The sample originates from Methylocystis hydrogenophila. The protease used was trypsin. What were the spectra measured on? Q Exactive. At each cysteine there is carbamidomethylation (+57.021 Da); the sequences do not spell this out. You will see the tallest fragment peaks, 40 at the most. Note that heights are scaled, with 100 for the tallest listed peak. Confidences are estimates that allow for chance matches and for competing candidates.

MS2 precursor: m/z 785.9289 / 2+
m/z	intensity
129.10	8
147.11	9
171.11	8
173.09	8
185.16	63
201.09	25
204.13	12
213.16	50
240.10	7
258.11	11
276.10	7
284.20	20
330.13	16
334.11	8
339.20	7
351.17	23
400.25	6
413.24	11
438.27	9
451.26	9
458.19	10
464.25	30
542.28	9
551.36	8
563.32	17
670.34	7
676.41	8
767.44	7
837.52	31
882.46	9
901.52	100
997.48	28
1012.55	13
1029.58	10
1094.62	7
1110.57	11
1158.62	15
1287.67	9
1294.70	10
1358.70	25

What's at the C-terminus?
Lysine (K)

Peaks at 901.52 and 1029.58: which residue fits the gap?
Spacing 128.06 -> glutamine (Q), residue mass 128.06.

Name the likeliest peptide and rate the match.
IVAEEQPQLVIM(+15.99)GK [0.99]

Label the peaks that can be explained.
- 129.10: y_1-18
- 147.11: y_1
- 171.11: internal VA
- 173.09: internal AE-28
- 185.16: a_2
- 201.09: internal AE
- 204.13: y_2
- 213.16: b_2
- 240.10: internal EQ-18
- 258.11: internal EQ
- 284.20: b_3
- 330.13: internal AEE
- 339.20: internal PQL
- 351.17: y_3
- 400.25: y_4-64
- 413.24: b_4
- 438.27: internal PQLV
- 451.26: y_8^2+
- 458.19: internal AEEQ
- 464.25: y_4
- 542.28: b_5
- 551.36: internal PQLVI
- 563.32: y_5
- 670.34: b_6
- 676.41: y_6
- 837.52: y_8-64
- 901.52: y_8
- 1012.55: y_9-17
- 1029.58: y_9
- 1094.62: y_10-64
- 1158.62: y_10
- 1287.67: y_11
- 1294.70: y_12-64
- 1358.70: y_12

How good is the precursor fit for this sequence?
The mass error is -0.2 ppm, as the calculated m/z is 785.9291.

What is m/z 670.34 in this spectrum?
The ion b_6 accounts for m/z 670.34: the first 6 residues (IVAEEQ), charge 1+.

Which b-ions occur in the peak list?
b2, b3, b4, b5 and b6.

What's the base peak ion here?
For m/z 901.52, the assignment is y_8: the last 8 residues (PQLVIMGK), charge 1+.